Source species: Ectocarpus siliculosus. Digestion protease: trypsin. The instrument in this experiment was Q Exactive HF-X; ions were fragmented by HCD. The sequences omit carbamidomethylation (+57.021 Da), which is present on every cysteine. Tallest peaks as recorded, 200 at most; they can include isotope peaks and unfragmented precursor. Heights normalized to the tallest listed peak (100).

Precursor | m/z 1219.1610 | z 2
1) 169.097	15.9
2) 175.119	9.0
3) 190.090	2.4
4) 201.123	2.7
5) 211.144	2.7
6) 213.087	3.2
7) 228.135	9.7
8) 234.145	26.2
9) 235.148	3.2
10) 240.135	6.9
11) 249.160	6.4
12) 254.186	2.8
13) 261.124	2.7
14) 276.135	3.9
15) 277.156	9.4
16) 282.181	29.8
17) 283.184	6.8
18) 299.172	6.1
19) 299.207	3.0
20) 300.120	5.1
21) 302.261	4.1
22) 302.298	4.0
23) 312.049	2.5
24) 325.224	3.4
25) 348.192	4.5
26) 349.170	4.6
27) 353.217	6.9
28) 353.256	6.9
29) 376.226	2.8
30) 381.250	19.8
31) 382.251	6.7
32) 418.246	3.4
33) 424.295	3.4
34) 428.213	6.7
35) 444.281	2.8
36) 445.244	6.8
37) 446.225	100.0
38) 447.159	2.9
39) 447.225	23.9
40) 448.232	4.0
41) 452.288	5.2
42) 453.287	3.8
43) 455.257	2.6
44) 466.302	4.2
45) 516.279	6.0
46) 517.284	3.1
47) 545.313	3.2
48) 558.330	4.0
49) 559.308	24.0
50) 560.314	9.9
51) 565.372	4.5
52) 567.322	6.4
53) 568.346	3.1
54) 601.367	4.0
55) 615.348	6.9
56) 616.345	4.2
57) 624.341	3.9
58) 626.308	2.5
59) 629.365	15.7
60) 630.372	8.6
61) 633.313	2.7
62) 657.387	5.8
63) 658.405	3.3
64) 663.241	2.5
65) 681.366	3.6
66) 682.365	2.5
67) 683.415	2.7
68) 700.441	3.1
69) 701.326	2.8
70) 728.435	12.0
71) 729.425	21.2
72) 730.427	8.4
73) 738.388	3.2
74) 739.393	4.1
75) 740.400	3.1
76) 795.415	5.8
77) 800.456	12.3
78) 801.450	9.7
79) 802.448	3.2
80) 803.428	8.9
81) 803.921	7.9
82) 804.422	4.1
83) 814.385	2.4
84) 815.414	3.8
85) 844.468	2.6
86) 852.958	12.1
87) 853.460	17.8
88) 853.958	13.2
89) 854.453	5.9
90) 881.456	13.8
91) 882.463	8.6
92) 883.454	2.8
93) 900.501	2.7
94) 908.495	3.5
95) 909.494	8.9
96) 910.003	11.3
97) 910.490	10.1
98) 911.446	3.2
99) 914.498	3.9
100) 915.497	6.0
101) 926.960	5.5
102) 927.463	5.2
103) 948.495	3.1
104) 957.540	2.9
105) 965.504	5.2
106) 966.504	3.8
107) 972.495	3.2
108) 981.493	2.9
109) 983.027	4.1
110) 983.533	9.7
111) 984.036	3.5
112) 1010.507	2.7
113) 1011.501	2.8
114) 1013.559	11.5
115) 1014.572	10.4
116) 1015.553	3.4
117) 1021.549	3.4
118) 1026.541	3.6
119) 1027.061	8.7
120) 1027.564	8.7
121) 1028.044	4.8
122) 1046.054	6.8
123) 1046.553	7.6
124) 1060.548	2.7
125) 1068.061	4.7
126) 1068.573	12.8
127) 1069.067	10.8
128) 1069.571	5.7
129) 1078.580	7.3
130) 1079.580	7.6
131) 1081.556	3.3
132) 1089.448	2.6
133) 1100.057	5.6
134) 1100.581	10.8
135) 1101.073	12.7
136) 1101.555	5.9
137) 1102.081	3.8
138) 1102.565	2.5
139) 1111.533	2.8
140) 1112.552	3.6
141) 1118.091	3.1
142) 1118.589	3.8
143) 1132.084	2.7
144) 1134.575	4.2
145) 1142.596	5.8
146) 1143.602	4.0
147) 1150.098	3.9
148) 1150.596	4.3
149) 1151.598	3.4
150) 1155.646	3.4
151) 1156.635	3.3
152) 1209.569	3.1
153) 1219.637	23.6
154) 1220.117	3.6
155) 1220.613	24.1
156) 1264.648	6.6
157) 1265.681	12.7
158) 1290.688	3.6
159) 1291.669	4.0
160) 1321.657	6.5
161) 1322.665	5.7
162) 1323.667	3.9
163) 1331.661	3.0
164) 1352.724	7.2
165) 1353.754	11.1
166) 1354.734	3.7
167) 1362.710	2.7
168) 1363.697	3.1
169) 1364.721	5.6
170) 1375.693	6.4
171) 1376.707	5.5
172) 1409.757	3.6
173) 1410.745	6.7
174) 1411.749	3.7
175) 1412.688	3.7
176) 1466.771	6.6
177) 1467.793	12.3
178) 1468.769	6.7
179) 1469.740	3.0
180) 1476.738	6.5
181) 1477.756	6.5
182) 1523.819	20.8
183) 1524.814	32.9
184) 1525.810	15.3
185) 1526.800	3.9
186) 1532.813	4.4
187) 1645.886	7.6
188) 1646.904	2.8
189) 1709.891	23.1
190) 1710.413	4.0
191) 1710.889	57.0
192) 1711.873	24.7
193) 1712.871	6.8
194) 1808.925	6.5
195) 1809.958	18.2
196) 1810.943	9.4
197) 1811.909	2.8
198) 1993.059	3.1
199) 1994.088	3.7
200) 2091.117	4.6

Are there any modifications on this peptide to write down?
The answer is no.

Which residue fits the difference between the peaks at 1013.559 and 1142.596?
The observed gap, 129.037, agrees with the residue mass of glutamate (E), 129.043.

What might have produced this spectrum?
1. YLAPALVWGGGPLEGGVAGIIPDSK	confident, 99%

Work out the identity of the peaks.
y2 = 234.145; y3 = 349.170; y4 = 446.225; y5 = 559.308; y7 = 729.425; y8 = 800.456; y11 = 1013.559; y12 = 1142.596; y14 = 1352.724; y15 = 1409.757; y16 = 1466.771; y17 = 1523.819; y18 = 1709.891; y19 = 1808.925; y21 = 1993.059; b2 = 277.156; b3 = 348.192; b4 = 445.244; b5 = 516.279; b6 = 629.365; b7 = 728.435; b8 = 914.498; y4-H2O = 428.213; a2 = 249.160; a6 = 601.367; a7 = 700.441; GVA internal = 228.135; APA internal = 240.135; LAP internal = 282.181; PDS internal = 300.120; LAPA internal = 353.217; PALV internal = 381.250; y2+i = 235.148; LAP internal+i = 283.184; PALV internal+i = 382.251; y4+i = 447.225; y4+2i = 448.232; b5+i = 517.284; y5+i = 560.314; b6+i = 630.372; y7+i = 730.427; y12+i = 1143.602; y17+i = 1524.814; y17+2i = 1525.810; y17+3i = 1526.800